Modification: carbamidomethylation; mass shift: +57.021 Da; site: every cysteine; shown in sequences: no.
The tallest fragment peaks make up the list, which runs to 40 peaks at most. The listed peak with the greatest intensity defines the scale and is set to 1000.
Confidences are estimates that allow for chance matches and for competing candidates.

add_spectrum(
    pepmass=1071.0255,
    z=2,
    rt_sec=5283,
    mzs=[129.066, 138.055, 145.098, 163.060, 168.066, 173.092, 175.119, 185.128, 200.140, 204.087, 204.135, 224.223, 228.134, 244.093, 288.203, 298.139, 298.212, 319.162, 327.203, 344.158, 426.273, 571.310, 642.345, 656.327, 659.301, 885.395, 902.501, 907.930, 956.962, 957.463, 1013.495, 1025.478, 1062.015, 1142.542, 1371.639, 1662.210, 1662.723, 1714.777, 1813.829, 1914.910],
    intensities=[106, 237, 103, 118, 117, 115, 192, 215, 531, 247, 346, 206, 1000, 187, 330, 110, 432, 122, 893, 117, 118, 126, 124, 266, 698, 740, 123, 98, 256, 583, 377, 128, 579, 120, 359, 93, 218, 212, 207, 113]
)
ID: NIVVDDITEQKPEPQDDGK via the M+1 peak 90%
Modifications: none
Theoretical neutral mass: 2139.0332 Da
Bonds covered: 10 of 18
From protein: Ribosomal biogenesis protein LAS1L (LAS1L, Q9Y4W2)
Position in protein: 216-234
Neutral mass: 2140.036 Da (M+1 peak)
Residues the ladder does not order: N1-I2, T8-Q10, P12-E13, P14-D16, G18-K19
Peaks accounted for: 228.13 [b2], 327.20 [b3], 885.40 [y8], 659.30 [y6], 957.46 [y17++ M+1], 1062.02 [precursor-NH3++], 200.14 [a2], 1013.50 [y9], 1371.64 [y12], 204.14 [y2], 656.33 [b6], 956.96 [y17++], 1714.78 [y15], 244.09 [int(QD)], 319.16 [y3], 426.27 [b4]

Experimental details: The origin of the sample is Homo sapiens. Conditions of this sample: material: cells; strain: 143B.TK- and its rho0 derivative (mixed); method: SILAC labelling, Q Exactive; silac mix: rho0 cells versus parental 143B.TK- cells. For digestion, trypsin was used. Fragmentation type: HCD.